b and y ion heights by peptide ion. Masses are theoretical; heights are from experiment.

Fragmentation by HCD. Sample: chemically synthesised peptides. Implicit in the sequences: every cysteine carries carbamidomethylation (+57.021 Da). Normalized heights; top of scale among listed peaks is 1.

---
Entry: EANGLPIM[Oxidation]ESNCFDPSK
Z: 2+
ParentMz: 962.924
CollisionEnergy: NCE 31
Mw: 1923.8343
mz: [147.113, 201.087, 234.145, 315.130, 331.198, 372.151, 446.225, 485.235, 582.288, 593.293, 862.885, 867.367]
h: [0.42, 0.19, 0.07, 0.05, 1.00, 0.84, 0.10, 0.29, 0.16, 0.12, 0.13, 0.06]
label: ["y1", "b2", "y2", "b3", "y3", "b4", "y4", "b5", "b6", "y5", "y15^2", "y7"]

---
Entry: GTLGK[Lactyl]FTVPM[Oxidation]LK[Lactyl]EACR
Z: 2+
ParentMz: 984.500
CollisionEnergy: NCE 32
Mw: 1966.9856
mz: [159.076, 175.119, 329.182, 529.298, 596.297, 676.366, 777.414, 817.429, 848.429, 876.483, 995.465, 1191.586, 1633.851, 1696.840]
h: [0.43, 1.00, 0.42, 0.55, 0.06, 0.22, 0.09, 0.03, 0.03, 0.12, 0.09, 0.02, 0.04, 0.08]
label: ["b2", "y1", "b4", "b5", "y9^2", "b6", "b7", "b14^2", "y6", "b8", "y7", "y9", "b14", "y13"]

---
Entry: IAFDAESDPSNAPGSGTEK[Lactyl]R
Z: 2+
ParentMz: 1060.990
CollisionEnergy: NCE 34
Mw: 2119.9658
mz: [175.119, 185.128, 375.235, 447.224, 518.261, 662.347, 806.400, 849.362, 903.453, 974.490, 1088.533, 1175.565, 1272.618, 1387.645, 1474.677, 1603.719, 1674.757]
h: [0.09, 0.11, 0.15, 0.07, 0.04, 0.07, 0.07, 0.05, 0.86, 0.17, 0.08, 0.07, 1.00, 0.09, 0.14, 0.07, 0.03]
label: ["y1", "b2", "y2", "b4", "b5", "y5", "y7", "b8", "y8", "y9", "y10", "y11", "y12", "y13", "y14", "y15", "y16"]

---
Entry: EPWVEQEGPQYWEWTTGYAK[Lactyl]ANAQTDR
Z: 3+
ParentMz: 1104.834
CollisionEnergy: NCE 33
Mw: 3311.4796
mz: [175.119, 227.103, 391.194, 512.250, 519.252, 590.289, 641.293, 704.332, 775.369, 898.394, 955.416, 975.485, 1046.522, 1180.527, 1209.586, 1266.607, 1343.590, 1367.655, 1468.703, 1654.782]
h: [0.61, 0.17, 0.27, 0.12, 0.25, 0.37, 0.11, 0.61, 1.00, 0.26, 0.16, 0.68, 0.96, 0.30, 0.39, 0.86, 0.29, 0.64, 0.43, 0.19]
label: ["y1", "b2", "y3", "b4", "y4", "y5", "b5", "y6", "y7", "b7", "b8", "y8", "y9", "b10", "y10", "y11", "b11", "y12", "y13", "y14"]

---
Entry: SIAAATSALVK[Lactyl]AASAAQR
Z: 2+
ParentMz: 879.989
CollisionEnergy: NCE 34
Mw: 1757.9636
mz: [175.119, 201.123, 272.160, 303.178, 343.198, 374.215, 414.235, 445.252, 515.282, 532.284, 543.314, 602.314, 603.321, 614.351, 673.352, 674.358, 786.436, 874.474, 885.504, 973.543, 1086.627, 1157.664, 1227.694, 1244.696, 1345.743, 1416.781, 1487.818, 1558.855]
h: [0.23, 0.40, 0.60, 0.11, 0.33, 0.20, 0.11, 0.22, 0.06, 0.39, 0.03, 0.03, 0.46, 0.03, 0.07, 0.69, 0.04, 1.00, 0.04, 0.84, 0.78, 0.54, 0.03, 0.66, 0.65, 0.32, 0.10, 0.08]
label: ["y1", "b2", "b3", "y2", "b4", "y3", "b5", "y4", "b6", "y5", "b11^2", "b7", "y6", "b13^2", "b8", "y7", "b9", "y8", "b10", "y9", "y10", "y11", "b13", "y12", "y13", "y14", "y15", "y16"]

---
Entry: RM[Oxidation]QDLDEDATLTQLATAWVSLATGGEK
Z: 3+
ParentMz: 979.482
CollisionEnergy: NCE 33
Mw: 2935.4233
mz: [147.113, 276.155, 304.144, 333.177, 390.198, 432.202, 452.695, 491.246, 510.209, 545.727, 547.229, 562.283, 596.251, 652.793, 660.313, 675.367, 702.380, 703.317, 762.399, 767.346, 775.340, 823.888, 859.407, 861.468, 904.383, 1019.410, 1047.547, 1090.447, 1118.584, 1191.495, 1219.632, 1290.669, 1304.579, 1403.753, 1405.626, 1531.812, 1533.685, 1632.859, 1646.769]
h: [0.09, 0.04, 0.03, 0.08, 0.38, 0.04, 0.04, 0.53, 0.22, 0.20, 0.16, 0.56, 0.38, 0.08, 0.16, 0.31, 0.04, 0.33, 0.96, 0.06, 0.25, 0.19, 0.04, 0.62, 0.24, 0.36, 1.00, 0.47, 0.48, 0.48, 0.60, 0.71, 0.31, 0.18, 0.12, 0.06, 0.10, 0.08, 0.04]
label: ["y1", "y2", "b2", "y3", "y4", "b3", "b7^2", "y5", "b8^2", "b9^2", "b4", "y6", "b10^2", "b11^2", "b5", "y7", "y14^2", "b12^2", "y8", "b13^2", "b6", "b14^2", "b15^2", "y9", "b7", "b8", "y10", "b9", "y11", "b10", "y12", "y13", "b11", "y14", "b12", "y15", "b13", "y16", "b14"]

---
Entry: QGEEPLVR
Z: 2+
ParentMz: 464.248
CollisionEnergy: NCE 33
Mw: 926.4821
mz: [175.119, 186.087, 242.666, 274.187, 315.130, 387.271, 484.324, 613.367, 742.409, 753.378, 799.431]
h: [1.00, 0.02, 0.15, 0.13, 0.03, 0.11, 0.80, 0.15, 0.13, 0.10, 0.13]
label: ["y1", "b2", "y4^2", "y2", "b3", "y3", "y4", "y5", "y6", "b7", "y7"]

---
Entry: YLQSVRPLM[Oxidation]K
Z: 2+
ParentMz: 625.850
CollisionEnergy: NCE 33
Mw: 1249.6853
mz: [147.113, 277.155, 294.148, 405.213, 487.776, 492.245, 504.285, 544.318, 552.797, 660.386, 747.415, 759.455, 846.487, 957.552, 974.545, 1087.629, 1104.587]
h: [0.22, 0.37, 0.13, 0.10, 0.30, 0.05, 0.12, 0.23, 0.02, 0.20, 0.21, 0.13, 0.77, 0.24, 1.00, 0.10, 0.06]
label: ["y1", "b2", "y2", "b3", "y8^2", "b4", "y4", "y9^2", "b9^2", "y5", "b6", "y6", "y7", "b8", "y8", "y9", "b9"]

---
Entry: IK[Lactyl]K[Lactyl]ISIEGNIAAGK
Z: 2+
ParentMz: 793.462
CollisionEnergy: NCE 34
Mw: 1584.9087
mz: [147.113, 204.134, 275.171, 314.207, 346.208, 459.293, 514.324, 573.336, 627.408, 630.357, 759.400, 872.484, 959.516, 1072.600, 1127.631, 1272.716]
h: [0.14, 0.18, 0.25, 1.00, 0.41, 0.11, 0.99, 0.05, 0.05, 0.32, 0.30, 0.15, 0.93, 0.70, 0.03, 0.60]
label: ["y1", "y2", "y3", "b2", "y4", "y5", "b3", "y6", "b4", "y7", "y8", "y9", "y10", "y11", "b9", "y12"]

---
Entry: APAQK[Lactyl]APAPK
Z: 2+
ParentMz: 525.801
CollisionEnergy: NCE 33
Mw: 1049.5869
mz: [147.113, 169.097, 240.134, 244.166, 315.203, 320.177, 368.193, 368.703, 406.237, 412.255, 441.756, 483.293, 490.282, 568.309, 639.346, 683.409, 736.399, 807.436, 811.467, 882.504, 979.557]
h: [0.09, 0.40, 0.10, 0.66, 0.06, 0.02, 0.08, 0.04, 0.05, 0.40, 0.03, 0.24, 1.00, 0.22, 0.15, 0.36, 0.11, 0.10, 0.29, 0.72, 0.06]
label: ["y1", "b2", "b3", "y2", "y3", "b6^2", "b4", "b7^2", "y7^2", "y4", "y8^2", "y5", "y9^2", "b5", "b6", "y6", "b7", "b8", "y7", "y8", "y9"]

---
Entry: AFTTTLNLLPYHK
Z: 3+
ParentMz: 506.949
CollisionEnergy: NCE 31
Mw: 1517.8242
mz: [147.113, 219.113, 272.648, 284.172, 320.160, 442.753, 447.235, 544.288, 549.819, 635.340, 650.867, 657.372, 749.383, 770.456, 862.467, 884.499, 997.583, 1072.604, 1098.631, 1199.678]
h: [0.87, 0.28, 0.06, 0.33, 0.05, 0.05, 0.08, 1.00, 0.04, 0.11, 0.08, 0.22, 0.03, 0.05, 0.01, 0.23, 0.07, 0.01, 0.05, 0.01]
label: ["y1", "b2", "y4^2", "y2", "b3", "y7^2", "y3", "y4", "y9^2", "b6", "y11^2", "y5", "b7", "y6", "b8", "y7", "y8", "b10", "y9", "y10"]

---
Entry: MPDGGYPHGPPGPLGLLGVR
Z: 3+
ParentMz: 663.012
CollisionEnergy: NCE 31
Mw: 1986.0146
mz: [175.119, 229.101, 331.209, 344.127, 412.771, 428.176, 441.282, 444.293, 456.687, 489.808, 505.213, 538.335, 566.846, 582.251, 614.398, 621.234, 635.375, 683.901, 687.319, 715.830, 727.482, 793.944, 822.454, 824.535, 855.345, 879.968, 881.557, 912.367, 928.494, 978.609, 1075.662, 1106.472, 1132.684, 1269.743, 1366.795]
h: [0.64, 0.11, 0.28, 0.04, 0.14, 0.15, 0.05, 0.28, 0.18, 0.16, 0.09, 0.87, 0.09, 0.13, 0.26, 0.01, 0.25, 0.64, 0.02, 0.04, 0.08, 0.06, 0.31, 0.24, 0.02, 1.00, 0.16, 0.14, 0.68, 0.70, 0.47, 0.01, 0.56, 0.05, 0.04]
label: ["y1", "b2", "y3", "b3", "y8^2", "b8^2", "y9^2", "y4", "b9^2", "y10^2", "b10^2", "y11^2", "y12^2", "b12^2", "y6", "b6", "y13^2", "y14^2", "b14^2", "b15^2", "y7", "y16^2", "y17^2", "y8", "b8", "y18^2", "y9", "b9", "y19^2", "y10", "y11", "b11", "y12", "y13", "y14"]

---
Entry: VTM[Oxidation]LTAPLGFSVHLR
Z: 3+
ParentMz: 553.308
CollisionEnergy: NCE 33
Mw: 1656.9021
mz: [175.119, 201.123, 213.135, 288.203, 306.185, 379.719, 408.230, 425.262, 513.298, 524.330, 548.817, 611.362, 758.431, 815.452, 928.536, 1025.589, 1096.626, 1197.674]
h: [0.62, 0.29, 0.05, 0.11, 0.06, 0.08, 0.12, 0.18, 1.00, 0.19, 0.12, 0.53, 0.21, 0.99, 0.34, 0.64, 0.11, 0.13]
label: ["y1", "b2", "y3^2", "y2", "y5^2", "y6^2", "y7^2", "y3", "y9^2", "y4", "y10^2", "y5", "y6", "y7", "y8", "y9", "y10", "y11"]

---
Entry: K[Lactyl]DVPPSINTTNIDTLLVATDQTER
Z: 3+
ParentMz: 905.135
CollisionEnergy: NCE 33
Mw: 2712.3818
mz: [175.119, 304.162, 316.150, 405.209, 415.219, 512.769, 533.268, 563.293, 609.324, 648.295, 676.856, 696.356, 749.342, 784.894, 809.440, 820.380, 919.448, 923.483, 1032.532, 1145.616, 1150.092, 1239.622, 1246.664, 1361.691]
h: [0.34, 0.05, 0.44, 0.09, 0.68, 0.06, 0.28, 0.04, 0.04, 0.23, 0.12, 0.04, 0.44, 0.11, 0.23, 1.00, 0.91, 0.10, 0.60, 0.10, 0.10, 0.14, 0.12, 0.23]
label: ["y1", "y2", "b2", "y3", "b3", "b9^2", "y4", "b10^2", "b5", "y5", "b12^2", "b6", "y6", "b14^2", "b7", "y7", "y8", "b8", "y9", "y10", "y21^2", "b11", "y11", "y12"]